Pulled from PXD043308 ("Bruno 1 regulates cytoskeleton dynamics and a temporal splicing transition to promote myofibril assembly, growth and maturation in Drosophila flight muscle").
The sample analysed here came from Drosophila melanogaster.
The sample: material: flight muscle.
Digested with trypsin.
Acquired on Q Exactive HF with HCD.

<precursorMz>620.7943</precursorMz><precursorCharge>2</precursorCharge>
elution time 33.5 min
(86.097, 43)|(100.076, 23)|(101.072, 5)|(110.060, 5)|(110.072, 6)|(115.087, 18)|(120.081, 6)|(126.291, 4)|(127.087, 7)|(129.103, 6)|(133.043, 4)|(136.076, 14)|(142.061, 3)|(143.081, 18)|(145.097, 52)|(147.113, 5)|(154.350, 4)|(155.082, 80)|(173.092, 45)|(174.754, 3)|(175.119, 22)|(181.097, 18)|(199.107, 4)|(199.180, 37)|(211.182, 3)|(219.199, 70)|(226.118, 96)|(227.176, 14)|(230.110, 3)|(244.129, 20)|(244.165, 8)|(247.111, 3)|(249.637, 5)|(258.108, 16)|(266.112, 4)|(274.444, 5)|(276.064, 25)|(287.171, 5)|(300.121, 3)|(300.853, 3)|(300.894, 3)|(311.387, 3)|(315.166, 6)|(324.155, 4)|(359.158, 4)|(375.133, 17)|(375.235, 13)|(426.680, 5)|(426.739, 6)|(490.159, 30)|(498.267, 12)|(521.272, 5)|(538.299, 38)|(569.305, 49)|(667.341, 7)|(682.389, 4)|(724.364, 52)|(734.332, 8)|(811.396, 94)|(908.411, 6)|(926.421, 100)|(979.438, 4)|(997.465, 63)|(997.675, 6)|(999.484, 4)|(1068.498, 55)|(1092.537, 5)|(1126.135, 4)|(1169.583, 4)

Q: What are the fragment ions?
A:
internal AA-CO 115.087
Imm-Y 136.076
internal AA 143.081
a2 145.097
b2-H2O 155.082
b2 173.092
y1 175.119
b3-H2O 226.118
b3 244.129
internal AAD 258.108
a4 287.171
b4 315.166
internal TAAD 359.158
y3 375.235
y4-NH3 521.272
y4 538.299
y5 667.341
y6 724.364
y7 811.396
y8-H2O 908.411
y8 926.421
y9 997.465
y10 1068.498

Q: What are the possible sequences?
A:
1. ATAADSGEYTVR - 99%